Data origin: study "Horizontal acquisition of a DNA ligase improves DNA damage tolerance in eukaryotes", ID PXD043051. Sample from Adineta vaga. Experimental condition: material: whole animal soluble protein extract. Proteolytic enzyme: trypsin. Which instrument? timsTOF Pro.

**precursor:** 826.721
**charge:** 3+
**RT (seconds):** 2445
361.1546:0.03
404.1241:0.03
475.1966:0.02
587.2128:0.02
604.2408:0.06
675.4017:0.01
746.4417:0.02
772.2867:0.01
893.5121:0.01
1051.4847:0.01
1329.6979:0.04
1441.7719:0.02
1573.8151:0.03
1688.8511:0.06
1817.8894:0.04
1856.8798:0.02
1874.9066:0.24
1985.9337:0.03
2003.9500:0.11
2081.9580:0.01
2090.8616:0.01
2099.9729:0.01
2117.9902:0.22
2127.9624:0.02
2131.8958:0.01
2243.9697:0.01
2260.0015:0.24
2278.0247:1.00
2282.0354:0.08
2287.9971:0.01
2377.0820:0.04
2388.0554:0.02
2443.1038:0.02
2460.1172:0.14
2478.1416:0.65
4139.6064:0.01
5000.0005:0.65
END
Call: TVC[+57.0215]NEGEDMINQGHFASAEIKK
Certainty: very strong, 99%
PTMs: carbamidomethylation on C3
Calculated mass: 2477.1315 Da
Share of listed intensity explained: 74%
Backbone bonds with an ion: 13 of 21
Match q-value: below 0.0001
Observed mass: 2477.141 Da
Residues whose order the peaks leave open: M9-I10, N11-H14, S17-E19, I20-K22
Peak assignments: 361.1546 (b3+) | 404.1241 (int C[+57.0215]NE) | 475.1966 (b4+) | 587.2128 (b5-NH3+) | 604.2408 (b5+) | 675.4017 (y6+) | 746.4417 (y7+) | 772.2867 (b7-H2O+) | 893.5121 (y8+) | 1329.6979 (y12+) | 1573.8151 (y14+) | 1688.8511 (y15+) | 1817.8894 (y16+) | 1856.8798 (y17-H2O+) | 1874.9066 (y17+) | 1985.9337 (y18-H2O+) | 2003.9500 (y18+) | 2090.8616 (b19+) | 2099.9729 (y19-H2O+) | 2117.9902 (y19+) | 2260.0015 (y20-H2O+) | 2278.0247 (y20+) | 2377.0820 (y21+) | 2478.1416 (parent+)